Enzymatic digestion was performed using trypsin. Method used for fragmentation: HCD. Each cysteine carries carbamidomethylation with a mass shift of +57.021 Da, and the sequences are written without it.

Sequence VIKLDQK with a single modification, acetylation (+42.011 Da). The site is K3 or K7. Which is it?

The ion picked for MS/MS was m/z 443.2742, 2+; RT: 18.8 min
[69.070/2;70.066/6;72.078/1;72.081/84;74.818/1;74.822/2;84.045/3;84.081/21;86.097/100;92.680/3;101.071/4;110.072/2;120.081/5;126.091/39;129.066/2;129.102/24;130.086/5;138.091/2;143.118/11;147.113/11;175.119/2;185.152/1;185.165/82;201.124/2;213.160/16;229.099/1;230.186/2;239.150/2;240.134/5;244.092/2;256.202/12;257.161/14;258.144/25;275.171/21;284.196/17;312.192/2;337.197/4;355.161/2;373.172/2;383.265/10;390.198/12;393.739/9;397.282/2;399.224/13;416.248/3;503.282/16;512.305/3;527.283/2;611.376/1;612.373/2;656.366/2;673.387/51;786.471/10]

The assignment to K3 agrees with y2 at 275.171, y3 at 390.198 and y4 at 503.282, while the assignment to K7 does not. Modified at K3: VIK(ac)LDQK.

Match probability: 90%
Peak assignments:
mz,ion
72.081,V immonium
84.045,Q-NH3 immonium
84.081,K-NH3 immonium
86.097,L/I immonium
101.071,Q immonium
126.091,K(ac)-NH3 immonium
129.102,y1-H2O
130.086,y1-NH3
143.118,K(ac) immonium
147.113,y1
185.165,a2
213.160,b2
244.092,DQ internal
256.202,IK(ac)-CO internal
257.161,y2-H2O
258.144,y2-NH3
275.171,y2
284.196,IK(ac) internal
337.197,y5++
373.172,y3-NH3
383.265,b3
390.198,y3
393.739,y6++
397.282,IK(ac)L internal
399.224,K(ac)LD internal
503.282,y4
512.305,IK(ac)LD internal
527.283,K(ac)LDQ internal
611.376,b5
656.366,y5-NH3
673.387,y5
786.471,y6